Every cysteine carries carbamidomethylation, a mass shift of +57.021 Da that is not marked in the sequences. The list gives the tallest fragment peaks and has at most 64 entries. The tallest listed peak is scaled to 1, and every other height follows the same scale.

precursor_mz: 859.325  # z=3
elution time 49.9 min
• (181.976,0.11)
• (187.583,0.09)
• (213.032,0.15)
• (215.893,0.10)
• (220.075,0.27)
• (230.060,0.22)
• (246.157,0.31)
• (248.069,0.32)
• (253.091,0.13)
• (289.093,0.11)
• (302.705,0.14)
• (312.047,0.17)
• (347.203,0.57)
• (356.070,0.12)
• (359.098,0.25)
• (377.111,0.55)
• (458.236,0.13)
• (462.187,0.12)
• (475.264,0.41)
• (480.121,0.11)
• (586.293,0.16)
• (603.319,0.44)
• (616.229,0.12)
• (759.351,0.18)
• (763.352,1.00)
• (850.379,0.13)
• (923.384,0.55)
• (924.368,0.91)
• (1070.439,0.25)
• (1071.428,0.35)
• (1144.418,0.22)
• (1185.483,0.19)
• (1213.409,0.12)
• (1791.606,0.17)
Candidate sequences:
1. CSEVATHDEDSCN(+0.98)FCCQQTAR	40%
Peak assignments: 220.075 a2, 230.060 b2-H2O, 246.157 y2, 248.069 b2, 253.091 int(HD), 347.203 y3, 359.098 b3-H2O, 377.111 b3, 458.236 y4-NH3, 462.187 y7++, 475.264 y4, 586.293 y5-NH3, 603.319 y5, 616.229 b11++, 763.352 y6, 923.384 y7, 1070.439 y8, 1144.418 b10, 1185.483 y9, 1791.606 y14

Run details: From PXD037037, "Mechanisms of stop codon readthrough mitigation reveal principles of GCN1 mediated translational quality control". Species in the dataset: Caenorhabditis elegans and Homo sapiens. Proteins were subjected to digestion with trypsin. Acquired on Q Exactive HF with HCD.